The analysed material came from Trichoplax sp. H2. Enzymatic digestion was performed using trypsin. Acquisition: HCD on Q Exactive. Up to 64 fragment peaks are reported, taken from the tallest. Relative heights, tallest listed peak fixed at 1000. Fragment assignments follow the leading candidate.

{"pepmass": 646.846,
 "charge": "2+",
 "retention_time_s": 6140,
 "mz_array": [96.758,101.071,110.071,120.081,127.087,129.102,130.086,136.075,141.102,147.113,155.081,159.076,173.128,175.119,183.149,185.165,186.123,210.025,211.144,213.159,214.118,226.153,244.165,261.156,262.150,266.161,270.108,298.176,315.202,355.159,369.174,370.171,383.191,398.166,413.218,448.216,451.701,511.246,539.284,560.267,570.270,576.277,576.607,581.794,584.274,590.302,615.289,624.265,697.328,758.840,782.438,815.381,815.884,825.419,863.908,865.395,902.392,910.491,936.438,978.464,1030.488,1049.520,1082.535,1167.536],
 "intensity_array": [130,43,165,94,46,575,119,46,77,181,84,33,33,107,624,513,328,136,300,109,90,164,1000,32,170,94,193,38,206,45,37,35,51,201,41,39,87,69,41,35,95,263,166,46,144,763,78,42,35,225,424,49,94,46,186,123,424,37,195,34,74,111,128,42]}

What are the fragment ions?
244.165	y2
590.302	y11++
183.149	a2
129.102	y1-H2O
782.438	y7
211.144	b2
315.202	y3
398.166	internal PGDQ
270.108	internal PGD
147.113	y1
226.153	y2-H2O
1082.535	y10
865.395	b8
130.086	y1-NH3
1049.520	b10
155.081	internal PG
511.246	b5
383.191	b4
127.087	internal PG-CO
581.794	y11-NH3++
355.159	internal QPE
101.071	Imm-Q
624.265	internal PGDQPE
539.284	internal PEQIA
298.176	y3-NH3
910.491	y8

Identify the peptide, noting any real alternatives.
IPGDQPEQIAPK - near certain, 99%

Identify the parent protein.
Uncharacterized protein (TRIADDRAFT_37477, B3RU41, Trichoplax adhaerens), residues 248 to 259.

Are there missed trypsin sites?
No missed cleavages.

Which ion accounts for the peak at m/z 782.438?
The annotation at m/z 782.438 is y7, which stands for the last 7 residues (PEQIAPK), charge 1+.